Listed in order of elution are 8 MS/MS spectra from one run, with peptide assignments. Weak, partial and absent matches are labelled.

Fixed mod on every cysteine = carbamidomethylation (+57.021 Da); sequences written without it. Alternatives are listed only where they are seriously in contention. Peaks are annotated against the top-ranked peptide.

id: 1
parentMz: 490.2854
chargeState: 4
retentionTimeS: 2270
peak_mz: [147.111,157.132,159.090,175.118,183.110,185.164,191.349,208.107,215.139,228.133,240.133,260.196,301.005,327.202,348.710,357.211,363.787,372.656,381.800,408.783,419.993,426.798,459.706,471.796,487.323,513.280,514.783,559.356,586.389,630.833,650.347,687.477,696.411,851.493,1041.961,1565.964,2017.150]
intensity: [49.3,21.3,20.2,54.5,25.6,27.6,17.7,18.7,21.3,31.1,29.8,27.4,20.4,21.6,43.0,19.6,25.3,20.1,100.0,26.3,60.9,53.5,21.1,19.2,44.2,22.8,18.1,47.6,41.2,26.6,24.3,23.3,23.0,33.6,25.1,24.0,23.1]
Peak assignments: 147.111 (y1 +K), 260.196 (y2 +I), 487.323 (y4 +LN), 586.389 (y5 +V), 513.280 (b4), 650.347 (b5 +H), 357.211 (y3-NH3)
Best match: QRLDHKPAAQNLVLNIK
Reliability: 0.90
Backbone bonds with an ion: 6 of 16
Organism: Nitrospira moscoviensis
Neutral mass: 1957.112 Da

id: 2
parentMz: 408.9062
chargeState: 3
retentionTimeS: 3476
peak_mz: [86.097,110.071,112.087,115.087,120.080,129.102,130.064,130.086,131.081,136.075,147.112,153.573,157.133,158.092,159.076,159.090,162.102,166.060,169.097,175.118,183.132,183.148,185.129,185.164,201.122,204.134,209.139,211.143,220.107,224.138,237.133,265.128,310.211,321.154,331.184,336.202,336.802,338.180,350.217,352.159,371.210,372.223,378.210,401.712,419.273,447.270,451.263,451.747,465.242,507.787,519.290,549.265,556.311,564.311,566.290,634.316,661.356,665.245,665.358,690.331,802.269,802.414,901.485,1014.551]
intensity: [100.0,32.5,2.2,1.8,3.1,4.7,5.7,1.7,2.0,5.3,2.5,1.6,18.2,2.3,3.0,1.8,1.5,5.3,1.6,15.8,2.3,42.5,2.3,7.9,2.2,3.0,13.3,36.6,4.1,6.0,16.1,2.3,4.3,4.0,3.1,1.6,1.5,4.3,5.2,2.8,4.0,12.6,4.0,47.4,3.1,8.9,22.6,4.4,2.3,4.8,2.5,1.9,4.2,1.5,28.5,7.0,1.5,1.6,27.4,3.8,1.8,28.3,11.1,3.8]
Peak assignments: 175.118 (y1 +R), 338.180 (y2 +Y), 451.263 (y3 +L), 566.290 (y4 +D), 665.358 (y5 +V), 802.414 (y6 +H), 401.712 (y6^2+), 901.485 (y7 +V), 507.787 (y8^2+ +L), 556.311 (y9^2+ +P), 371.210 (y9^3+), 211.143 (b2 +LP), 158.092 (y1-NH3), 321.154 (y2-NH3), 549.265 (y4-NH3), 183.148 (a2), 209.139 (internal VH-CO), 237.133 (internal VH), 310.211 (internal PLV), 336.202 (internal VHV), 350.217 (internal LVH), 352.159 (internal HVD), 447.270 (internal PLVH), 465.242 (internal HVDL), 86.097 (imm L/I), 110.071 (imm H), 112.087 (imm R-NH3), 136.075 (imm Y)
Best match: LPLVHVDLYR
Reliability: 0.99
Backbone bonds with an ion: 9 of 9
Organism: Nitrospira moscoviensis
Neutral mass: 1223.697 Da

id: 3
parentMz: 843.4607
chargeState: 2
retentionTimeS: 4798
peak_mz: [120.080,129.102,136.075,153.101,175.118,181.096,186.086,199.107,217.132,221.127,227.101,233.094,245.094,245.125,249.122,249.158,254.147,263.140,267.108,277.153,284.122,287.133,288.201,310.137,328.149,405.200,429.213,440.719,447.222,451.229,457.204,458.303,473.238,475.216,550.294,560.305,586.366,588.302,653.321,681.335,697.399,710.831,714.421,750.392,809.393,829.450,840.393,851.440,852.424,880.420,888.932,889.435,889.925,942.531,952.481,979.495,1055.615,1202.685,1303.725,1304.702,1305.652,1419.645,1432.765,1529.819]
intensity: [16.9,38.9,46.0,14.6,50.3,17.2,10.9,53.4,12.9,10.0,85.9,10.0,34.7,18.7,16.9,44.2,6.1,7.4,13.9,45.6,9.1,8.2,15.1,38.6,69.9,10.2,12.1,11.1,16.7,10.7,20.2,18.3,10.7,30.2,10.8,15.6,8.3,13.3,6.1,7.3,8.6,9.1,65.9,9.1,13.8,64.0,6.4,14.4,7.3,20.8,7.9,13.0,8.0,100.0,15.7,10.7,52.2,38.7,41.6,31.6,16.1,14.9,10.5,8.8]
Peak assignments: 175.118 (y1 +R), 288.201 (y2 +I), 458.303 (y4 +GI), 586.366 (y5 +Q), 714.421 (y6 +Q), 829.450 (y7 +D), 942.531 (y8 +I), 1055.615 (y9 +I), 1202.685 (y10 +F), 1303.725 (y11 +T), 1432.765 (y12 +E), 1529.819 (y13 +P), 254.147 (b3 +GVP), 697.399 (y6-NH3), 129.102 (a2), 310.137 (internal PET-H2O), 328.149 (internal PET), 475.216 (internal PETF), 588.302 (internal PETFI), 120.080 (imm F)
Best match: GVPETFIIDQQGIIR
Reliability: 0.99
Backbone bonds with an ion: 12 of 14
Organism: Nitrospira moscoviensis
Neutral mass: 1684.907 Da

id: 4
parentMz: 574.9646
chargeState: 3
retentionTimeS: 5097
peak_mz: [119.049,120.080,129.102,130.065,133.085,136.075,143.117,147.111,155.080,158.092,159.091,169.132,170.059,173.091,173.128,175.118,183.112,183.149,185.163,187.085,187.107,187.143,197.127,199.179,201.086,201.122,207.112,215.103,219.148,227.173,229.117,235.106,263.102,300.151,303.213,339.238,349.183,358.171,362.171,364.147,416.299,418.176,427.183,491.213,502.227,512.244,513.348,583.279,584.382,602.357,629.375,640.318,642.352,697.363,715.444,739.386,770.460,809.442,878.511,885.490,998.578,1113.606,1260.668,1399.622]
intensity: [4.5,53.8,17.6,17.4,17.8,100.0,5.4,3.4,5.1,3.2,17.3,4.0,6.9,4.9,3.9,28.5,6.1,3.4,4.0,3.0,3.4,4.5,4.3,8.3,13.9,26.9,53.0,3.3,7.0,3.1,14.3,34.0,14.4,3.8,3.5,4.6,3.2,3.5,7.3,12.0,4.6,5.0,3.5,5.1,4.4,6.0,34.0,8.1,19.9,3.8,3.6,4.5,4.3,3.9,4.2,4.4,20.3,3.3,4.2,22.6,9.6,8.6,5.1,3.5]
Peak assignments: 175.118 (y1 +R), 303.213 (y2 +K), 416.299 (y3 +L), 513.348 (y4 +P), 584.382 (y5 +A), 770.460 (y6 +W), 885.490 (y7 +D), 998.578 (y8 +I), 1113.606 (y9 +D), 1260.668 (y10 +F), 235.106 (b2 +YA), 364.147 (b3 +E), 158.092 (y1-NH3), 207.112 (a2), 173.091 (internal AE-CO), 201.086 (internal AE), 201.122 (internal EV-CO), 229.117 (internal EV), 263.102 (internal FD), 339.238 (internal PLK), 362.171 (internal VFD), 491.213 (internal EVFD), 120.080 (imm F), 136.075 (imm Y), 159.091 (imm W)
Best match: YAEVFDIDWAPLKR
Reliability: 0.99
Backbone bonds with an ion: 12 of 13
Organism: Nitrospira moscoviensis
Neutral mass: 1721.872 Da

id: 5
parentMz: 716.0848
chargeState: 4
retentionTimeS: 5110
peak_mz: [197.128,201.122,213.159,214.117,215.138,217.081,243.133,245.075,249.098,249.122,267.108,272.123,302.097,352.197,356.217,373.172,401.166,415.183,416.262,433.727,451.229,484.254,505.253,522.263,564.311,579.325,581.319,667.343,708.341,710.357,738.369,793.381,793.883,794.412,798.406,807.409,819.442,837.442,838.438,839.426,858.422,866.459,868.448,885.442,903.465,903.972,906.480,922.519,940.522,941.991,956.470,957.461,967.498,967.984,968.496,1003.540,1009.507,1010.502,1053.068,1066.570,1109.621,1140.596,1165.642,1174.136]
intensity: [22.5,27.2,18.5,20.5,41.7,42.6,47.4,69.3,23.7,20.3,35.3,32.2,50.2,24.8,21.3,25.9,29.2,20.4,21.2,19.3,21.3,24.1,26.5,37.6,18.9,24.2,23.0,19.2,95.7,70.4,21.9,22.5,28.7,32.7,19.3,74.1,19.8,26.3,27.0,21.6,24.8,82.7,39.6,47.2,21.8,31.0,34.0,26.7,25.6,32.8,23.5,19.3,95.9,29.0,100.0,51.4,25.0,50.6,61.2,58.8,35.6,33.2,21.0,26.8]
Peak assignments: 416.262 (y3 +LQR), 579.325 (y4 +Y), 245.075 (b2 +DE), 217.081 (a2)
Best match: DEPWKM(ox)TGSSLPEHETFFFYLQR
Reliability: 0.60
Neutral mass: 2860.310 Da
Apparently also in the isolation window: VGDEIEIVGLRPTQSTVVTGVEMFRK (4+), giving 272.123 (b3), 401.166 (b4), 581.319 (y4), 866.459 (y7), 967.498 (y8), 1066.570 (y9), 1165.642 (y10)

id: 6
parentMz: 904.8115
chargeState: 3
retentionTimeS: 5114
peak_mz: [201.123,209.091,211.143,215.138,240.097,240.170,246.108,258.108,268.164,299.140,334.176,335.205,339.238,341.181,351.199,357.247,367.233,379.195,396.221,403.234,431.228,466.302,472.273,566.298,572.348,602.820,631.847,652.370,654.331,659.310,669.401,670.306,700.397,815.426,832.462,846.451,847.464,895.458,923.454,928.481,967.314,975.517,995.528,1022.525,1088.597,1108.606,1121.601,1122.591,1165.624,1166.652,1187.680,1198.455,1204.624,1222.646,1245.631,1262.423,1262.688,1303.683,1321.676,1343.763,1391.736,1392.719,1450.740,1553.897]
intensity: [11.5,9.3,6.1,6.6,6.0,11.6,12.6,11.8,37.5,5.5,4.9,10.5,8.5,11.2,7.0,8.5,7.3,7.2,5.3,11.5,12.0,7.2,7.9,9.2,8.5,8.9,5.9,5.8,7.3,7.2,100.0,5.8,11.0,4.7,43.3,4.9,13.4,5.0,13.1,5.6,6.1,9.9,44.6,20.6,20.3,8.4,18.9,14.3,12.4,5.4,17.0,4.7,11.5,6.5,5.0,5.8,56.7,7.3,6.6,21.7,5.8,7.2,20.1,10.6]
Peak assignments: 572.348 (y6), 669.401 (y7 +P), 335.205 (y7^2+), 832.462 (y8 +Y), 995.528 (y9 +Y), 1108.606 (y10 +L), 1165.624 (y11 +G), 1262.688 (y12 +P), 631.847 (y12^2+), 1391.736 (y13 +E), 246.108 (b3 +TGS), 472.273 (b5 +LL), 923.454 (b9), 1022.525 (b10 +V), 1121.601 (b11 +V), 1222.646 (b12 +T), 1450.740 (b14 +VE), 652.370 (y7-NH3), 341.181 (b4-H2O), 1204.624 (b12-H2O), 602.820 (b12-H2O^2+), 1303.683 (b13-H2O), 895.458 (a9), 201.123 (internal SL), 240.097 (internal QE-H2O), 258.108 (internal QE), 268.164 (internal PGL), 334.176 (internal GLY), 396.221 (internal PGLGA), 431.228 (internal PGLY)
Best match: TGSLLQEGHVVTVEPGLYYPGLGAVR
Reliability: 0.99
Backbone bonds with an ion: 14 of 25
Organism: Nitrospira moscoviensis
Neutral mass: 2711.413 Da

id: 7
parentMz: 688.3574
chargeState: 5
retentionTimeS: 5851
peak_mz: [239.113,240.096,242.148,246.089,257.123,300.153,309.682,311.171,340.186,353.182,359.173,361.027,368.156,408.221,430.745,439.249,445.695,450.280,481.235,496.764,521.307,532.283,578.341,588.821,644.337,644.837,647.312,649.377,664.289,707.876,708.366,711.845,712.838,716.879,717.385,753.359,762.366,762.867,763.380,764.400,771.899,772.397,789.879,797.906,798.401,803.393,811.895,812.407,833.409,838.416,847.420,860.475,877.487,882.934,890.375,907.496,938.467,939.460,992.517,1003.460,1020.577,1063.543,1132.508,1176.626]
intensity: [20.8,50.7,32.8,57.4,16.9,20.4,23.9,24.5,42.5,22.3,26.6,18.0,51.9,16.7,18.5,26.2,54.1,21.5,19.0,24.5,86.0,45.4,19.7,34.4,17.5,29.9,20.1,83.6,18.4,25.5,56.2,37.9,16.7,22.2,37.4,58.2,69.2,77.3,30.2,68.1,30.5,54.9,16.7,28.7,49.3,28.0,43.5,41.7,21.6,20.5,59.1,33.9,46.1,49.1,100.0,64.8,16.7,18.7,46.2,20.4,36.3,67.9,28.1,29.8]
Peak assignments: 450.280 (y3 +FKR), 578.341 (y4 +Q), 649.377 (y5 +A), 764.400 (y6 +D), 877.487 (y7 +L), 439.249 (y7^2+), 992.517 (y8 +D), 496.764 (y8^2+), 1063.543 (y9 +A), 532.283 (y9^2+), 1176.626 (y10 +L), 588.821 (y10^2+), 716.879 (y12^2+ +QQ), 711.845 (b13^2+), 762.366 (b14^2+ +T), 811.895 (b15^2+ +V), 847.420 (b16^2+ +A), 882.934 (b17^2+ +A), 860.475 (y7-NH3), 644.337 (y11-NH3^2+), 707.876 (y12-H2O^2+), 708.366 (y12-NH3^2+), 771.899 (y13-H2O^2+), 772.397 (y13-NH3^2+), 939.460 (b9-NH3), 753.359 (b14-H2O^2+), 803.393 (b15-NH3^2+), 838.416 (b16-H2O^2+), 242.148 (internal LQ), 257.123 (internal QQ), 300.153 (internal LAD), 717.385 (y12^2+ iso1), 762.867 (b14^2+ iso1)
Best match: VLKESQDVGHAEETVAALQQQLADLDAQFKR
Reliability: 0.90
Backbone bonds with an ion: 14 of 30
Organism: Nitrospira moscoviensis
Neutral mass: 3436.751 Da

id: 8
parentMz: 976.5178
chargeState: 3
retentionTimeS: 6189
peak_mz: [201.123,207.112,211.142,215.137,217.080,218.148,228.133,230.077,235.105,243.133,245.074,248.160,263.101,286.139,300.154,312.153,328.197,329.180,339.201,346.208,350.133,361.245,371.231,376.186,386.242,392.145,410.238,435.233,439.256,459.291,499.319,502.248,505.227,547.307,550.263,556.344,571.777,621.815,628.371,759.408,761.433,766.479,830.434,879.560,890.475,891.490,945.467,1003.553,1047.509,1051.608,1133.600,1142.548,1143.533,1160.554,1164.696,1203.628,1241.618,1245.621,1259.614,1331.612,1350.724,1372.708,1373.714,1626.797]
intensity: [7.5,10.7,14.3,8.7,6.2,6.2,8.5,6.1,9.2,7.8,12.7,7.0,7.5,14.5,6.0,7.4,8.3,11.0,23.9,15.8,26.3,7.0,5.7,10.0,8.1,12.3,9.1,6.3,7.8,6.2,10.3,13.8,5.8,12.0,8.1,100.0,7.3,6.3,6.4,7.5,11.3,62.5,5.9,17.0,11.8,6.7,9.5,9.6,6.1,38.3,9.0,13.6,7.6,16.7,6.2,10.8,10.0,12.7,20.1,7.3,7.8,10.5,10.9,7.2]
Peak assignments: 218.148 (y2 +AK), 346.208 (y3 +Q), 459.291 (y4 +L), 556.344 (y5 +P), 766.479 (y7 +PL), 879.560 (y8 +L), 1051.608 (y10 +GD), 1164.696 (y11 +I), 386.242 (b4), 499.319 (b5 +I), 628.371 (b6 +E), 759.408 (b7 +M), 830.434 (b8 +A), 945.467 (b9 +D), 1160.554 (b12 +GGT), 1259.614 (b13 +V), 1372.708 (b14 +L), 201.123 (y2-NH3), 328.197 (y3-H2O), 329.180 (y3-NH3), 1142.548 (b12-H2O), 1143.533 (b12-NH3), 571.777 (b12-H2O^2+), 1241.618 (b13-H2O), 211.142 (internal LP), 215.137 (internal IE-CO), 217.080 (internal DE-CO), 230.077 (internal DGG), 235.105 (internal FD-CO), 243.133 (internal IE), 245.074 (internal DE), 263.101 (internal FD), 286.139 (internal IGD), 300.154 (internal EIG), 339.201 (internal PLQ), 376.186 (internal LFD), 392.145 (internal FDE), 410.238 (internal PLQA), 439.256 (internal DLPL), 505.227 (internal LFDE), 1373.714 (b14 iso1)
Best match: KSGLIEMADGGTVLFDEIGDLPLPLQAK
Reliability: 0.99
Backbone bonds with an ion: 17 of 27
Organism: Nitrospira moscoviensis
Neutral mass: 2926.532 Da

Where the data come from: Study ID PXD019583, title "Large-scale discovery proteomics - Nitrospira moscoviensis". The biological material was derived from Nitrospira moscoviensis. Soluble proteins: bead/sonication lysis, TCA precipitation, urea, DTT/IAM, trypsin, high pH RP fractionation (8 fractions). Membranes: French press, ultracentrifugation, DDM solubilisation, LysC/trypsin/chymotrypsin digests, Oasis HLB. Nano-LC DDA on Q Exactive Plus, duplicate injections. Experimental condition: run type: fraction series; strain: M-1; genome: NZ_CP011801.1; material: cells; medium: NOB mineral salts medium with nitrite; setting: membrane bioreactor, steady state; extract: soluble protein fraction, high pH reversed-phase fractionated; fraction: high pH fraction 6. Proteolysis was carried out with trypsin.